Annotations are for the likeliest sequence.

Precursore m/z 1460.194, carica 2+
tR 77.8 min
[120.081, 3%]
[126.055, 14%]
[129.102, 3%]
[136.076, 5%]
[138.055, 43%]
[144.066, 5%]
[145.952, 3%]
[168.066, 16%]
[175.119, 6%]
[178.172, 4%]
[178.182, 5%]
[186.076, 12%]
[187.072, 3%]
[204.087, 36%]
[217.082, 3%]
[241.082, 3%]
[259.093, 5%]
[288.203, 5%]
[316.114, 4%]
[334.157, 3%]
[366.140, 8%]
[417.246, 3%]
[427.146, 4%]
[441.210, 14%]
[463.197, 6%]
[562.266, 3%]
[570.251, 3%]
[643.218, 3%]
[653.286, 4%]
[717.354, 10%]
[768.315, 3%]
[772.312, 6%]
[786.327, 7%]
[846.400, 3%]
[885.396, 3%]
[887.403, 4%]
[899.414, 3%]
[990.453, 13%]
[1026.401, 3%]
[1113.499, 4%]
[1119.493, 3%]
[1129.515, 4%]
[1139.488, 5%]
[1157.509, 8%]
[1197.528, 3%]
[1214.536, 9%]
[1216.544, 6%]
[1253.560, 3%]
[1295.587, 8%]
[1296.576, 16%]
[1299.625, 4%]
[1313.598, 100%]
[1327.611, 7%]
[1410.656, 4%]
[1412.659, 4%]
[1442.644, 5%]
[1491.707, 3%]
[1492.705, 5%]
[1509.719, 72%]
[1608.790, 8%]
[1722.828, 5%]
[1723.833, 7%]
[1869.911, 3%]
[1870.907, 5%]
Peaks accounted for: 120.081 -> immonium F; 136.076 -> immonium Y; 175.119 -> y1; 187.072 -> int(EG); 217.082 -> int(SQ(deam)); 241.082 -> int(Q(deam)E-H2O); 259.093 -> int(Q(deam)E); 288.203 -> y2; 316.114 -> int(EEG); 417.246 -> y3; 717.354 -> y6; 846.400 -> y7; 887.403 -> b8; 990.453 -> y9; 1119.493 -> y10; 1197.528 -> b10; 1216.544 -> y11; 1295.587 -> y12-H2O; 1296.576 -> y12-NH3; 1313.598 -> y12; 1410.656 -> b12; 1412.659 -> y13; 1491.707 -> y14-H2O; 1492.705 -> y14-NH3; 1509.719 -> y14; 1608.790 -> y15; 1722.828 -> y16; 1723.833 -> y16 isotope; 1869.911 -> y17; 1870.907 -> y17 isotope
Sequences that fit: {"LLSQ(deam)EEGEYFNVPVPPEGSEGNEELR": 0.75, "LLSQEEGEYFNVPVPPEGSEGNEELR with an M+1 precursor": 0.05}
A deamidated peptide is hard to tell from a heavier isotope of the unmodified one.
Measured neutral mass: 2918.373 Da

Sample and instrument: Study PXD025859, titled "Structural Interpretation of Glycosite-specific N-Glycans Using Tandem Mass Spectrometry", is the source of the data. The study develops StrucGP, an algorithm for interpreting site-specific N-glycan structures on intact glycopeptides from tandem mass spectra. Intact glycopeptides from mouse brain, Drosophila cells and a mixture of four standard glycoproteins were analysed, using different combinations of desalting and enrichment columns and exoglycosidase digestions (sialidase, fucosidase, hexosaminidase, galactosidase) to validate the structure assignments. Enzyme: trypsin. Instrument and fragmentation method: Orbitrap Fusion Lumos, HCD.